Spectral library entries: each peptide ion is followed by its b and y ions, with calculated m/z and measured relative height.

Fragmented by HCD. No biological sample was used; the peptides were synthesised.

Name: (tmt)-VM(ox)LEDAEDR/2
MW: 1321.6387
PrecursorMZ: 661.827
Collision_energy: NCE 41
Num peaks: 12
175.12 999 y1
290.15 440 y2
329.24 310 b1
419.19 30 y3
476.27 60 b2
490.23 659 y4
589.36 30 b3
605.25 140 y5
718.40 10 b4
734.30 50 y6
833.43 60 b5
847.38 80 y7

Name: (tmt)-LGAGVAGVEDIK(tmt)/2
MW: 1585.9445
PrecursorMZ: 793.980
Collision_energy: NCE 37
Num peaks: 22
343.25 350 b1
376.28 519 y1
400.28 250 b2
471.31 250 b3
489.36 999 y2
528.33 410 b4
604.39 210 y3
627.40 410 b5
698.44 260 b6
733.43 210 y4
755.46 250 b7
832.50 70 y5
854.53 160 b8
889.52 260 y6
960.56 300 y7
983.57 120 b9
1059.62 50 y8
1098.60 559 b10
1116.65 130 y9
1187.68 50 y10
1211.68 80 b11
1244.70 220 y11

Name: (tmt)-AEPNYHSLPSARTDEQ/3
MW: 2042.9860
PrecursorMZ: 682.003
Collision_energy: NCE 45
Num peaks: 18
147.08 60 y1
276.12 10 y2
301.21 300 b1
430.25 999 b2
471.24 30 b6++
514.75 40 b7++
527.30 140 b3
641.35 969 b4
648.29 10 y5
719.33 30 y6
804.41 400 b5
806.36 50 y7
903.42 310 y8
941.47 10 b6
1016.50 60 y9
1028.50 10 b7
1103.53 110 y10
1240.59 20 y11

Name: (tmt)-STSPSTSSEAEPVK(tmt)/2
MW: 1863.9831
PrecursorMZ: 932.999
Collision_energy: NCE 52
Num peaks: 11
317.20 999 b1
376.28 859 y1
418.25 679 b2
475.34 160 y2
505.28 629 b3
572.40 410 y3
689.37 150 b5
790.41 50 b6
877.45 60 b7
964.48 40 b8
1093.52 40 b9

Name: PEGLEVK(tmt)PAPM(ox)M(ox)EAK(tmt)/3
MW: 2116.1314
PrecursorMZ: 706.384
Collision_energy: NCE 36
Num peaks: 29
227.10 859 b2
284.12 999 b3
362.20 60 y4++
376.28 639 y1
397.21 330 b4
435.72 80 y5++
447.31 819 y2
484.24 769 y6++
491.79 599 b7++
526.25 410 b5
540.32 140 b8++
568.29 90 y8++
575.84 170 b9++
576.36 669 y3
624.36 100 b10++
625.32 160 b6
697.88 60 b11++
723.39 360 y4
746.92 120 y9++
796.45 70 y10++
860.97 60 y11++
871.44 50 b14++
917.51 50 y12++
946.03 90 y13++
967.48 220 y6
982.58 679 b7
1079.63 100 b8
1135.57 180 y8
1150.67 480 b9